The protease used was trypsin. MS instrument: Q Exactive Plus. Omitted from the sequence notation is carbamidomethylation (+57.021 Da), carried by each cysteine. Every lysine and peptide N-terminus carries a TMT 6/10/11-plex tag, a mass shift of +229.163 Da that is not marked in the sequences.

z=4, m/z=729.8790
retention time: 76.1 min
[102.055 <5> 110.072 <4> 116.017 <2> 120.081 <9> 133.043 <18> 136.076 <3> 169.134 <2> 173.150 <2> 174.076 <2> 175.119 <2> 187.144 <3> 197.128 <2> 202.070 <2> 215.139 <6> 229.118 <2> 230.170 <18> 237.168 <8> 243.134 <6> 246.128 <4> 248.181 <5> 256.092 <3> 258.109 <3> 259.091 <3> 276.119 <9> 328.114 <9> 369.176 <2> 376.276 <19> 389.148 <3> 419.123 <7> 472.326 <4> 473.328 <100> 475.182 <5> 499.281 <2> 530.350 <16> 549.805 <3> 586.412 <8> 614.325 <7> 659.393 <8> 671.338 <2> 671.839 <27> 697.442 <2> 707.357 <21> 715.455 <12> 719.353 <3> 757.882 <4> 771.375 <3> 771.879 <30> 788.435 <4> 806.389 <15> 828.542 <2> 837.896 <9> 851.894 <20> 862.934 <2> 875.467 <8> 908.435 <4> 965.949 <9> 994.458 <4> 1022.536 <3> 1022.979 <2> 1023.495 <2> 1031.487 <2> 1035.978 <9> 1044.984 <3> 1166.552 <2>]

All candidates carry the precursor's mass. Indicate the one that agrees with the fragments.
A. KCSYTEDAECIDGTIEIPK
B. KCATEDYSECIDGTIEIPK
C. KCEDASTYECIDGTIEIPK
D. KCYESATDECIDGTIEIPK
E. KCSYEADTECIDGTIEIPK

Candidate A. Looking at matched b and y ions, we get 17 for A, 13 for B, 13 for C, 13 for D and 14 for E.

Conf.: 99%
Matched peaks:
* 376.28 = y_1+
* 473.33 = y_2+
* 237.17 = y_2++
* 586.41 = y_3+
* 715.46 = y_4+
* 828.54 = y_5+
* 499.28 = b_4++
* 549.81 = b_5++
* 614.33 = b_6++
* 671.84 = b_7++
* 707.36 = b_8++
* 771.88 = b_9++
* 851.89 = b_10++
* 908.44 = b_11++
* 965.95 = b_12++
* 994.46 = b_13++
* 1044.98 = b_14++
* 697.44 = y_4-H2O+
* 1035.98 = b_14-H2O++
* 187.14 = int. TI-CO
* 197.13 = int. TI-H2O
* 215.14 = int. TI
* 229.12 = int. ID
* 243.13 = int. IE
* 389.15 = int. CID
* 102.06 = immonium E
* 133.04 = immonium C(cam)
* 136.08 = immonium Y
* 230.17 = whole tag